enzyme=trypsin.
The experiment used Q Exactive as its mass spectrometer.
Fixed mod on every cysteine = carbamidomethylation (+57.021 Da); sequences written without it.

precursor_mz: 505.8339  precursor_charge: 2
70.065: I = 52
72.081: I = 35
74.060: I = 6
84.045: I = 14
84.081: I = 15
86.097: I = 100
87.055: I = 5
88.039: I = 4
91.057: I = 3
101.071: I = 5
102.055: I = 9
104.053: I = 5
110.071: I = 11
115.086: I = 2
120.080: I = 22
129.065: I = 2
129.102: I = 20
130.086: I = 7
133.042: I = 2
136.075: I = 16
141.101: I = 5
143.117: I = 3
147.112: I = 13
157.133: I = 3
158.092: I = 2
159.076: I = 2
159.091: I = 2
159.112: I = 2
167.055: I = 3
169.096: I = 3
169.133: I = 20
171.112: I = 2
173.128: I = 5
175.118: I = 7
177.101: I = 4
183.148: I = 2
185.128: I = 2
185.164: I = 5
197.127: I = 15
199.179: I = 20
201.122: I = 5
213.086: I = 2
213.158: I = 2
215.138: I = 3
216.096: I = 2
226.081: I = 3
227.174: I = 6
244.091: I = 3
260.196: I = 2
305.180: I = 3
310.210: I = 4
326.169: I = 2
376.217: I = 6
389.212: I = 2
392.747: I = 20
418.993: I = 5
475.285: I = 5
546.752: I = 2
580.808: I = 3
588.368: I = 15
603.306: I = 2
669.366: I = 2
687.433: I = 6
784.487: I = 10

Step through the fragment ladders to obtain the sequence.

Neutral mass 1009.653 Da (precursor m/z 505.8339, 2+).

y ions read from the C-terminal end; the starting point is water plus a proton (19.018):
y1 147.112: +128.094 = K
y3 305.180: +158.068 = a gap (could be A + S, or G + T, in either order)
y4 376.217: +71.037 = A
y5 475.285: +99.068 = V
y6 588.368: +113.083 = L/I
y7 687.433: +99.065 = V
y8 784.487: +97.054 = P
What remains between the final y ion and the whole peptide (MH+)? 226.17 = possibly L/I + L/I

These steps get as far as <226.17>PVLVA<158.068>K, leaving the gaps open. Any L could be I.

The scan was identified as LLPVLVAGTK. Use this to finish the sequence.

226.17: LL, 226.168 by calculation
158.068: GT, 158.069 by calculation
Peptide mass: 1009.654 Da (calculated).

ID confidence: 99%
Fragment matches: imm(P) 70.065, imm(V) 72.081, imm(T) 74.060, imm(K-17) 84.081, imm(L/I) 86.097, internal-AG-28 101.071, internal-AG 129.065, y1-18 129.102, y1-17 130.086, internal-VA-28 143.117, y1 147.112, internal-GT 159.076, internal-PV-28 169.133, internal-VA 171.112, internal-VL-28 185.164, internal-PV 197.127, a2 199.179, internal-VL 213.158, b2 227.174, y3 305.180, internal-LPV 310.210, y4 376.217, y8^2 392.747, y5 475.285, y6 588.368, y7 687.433, y8 784.487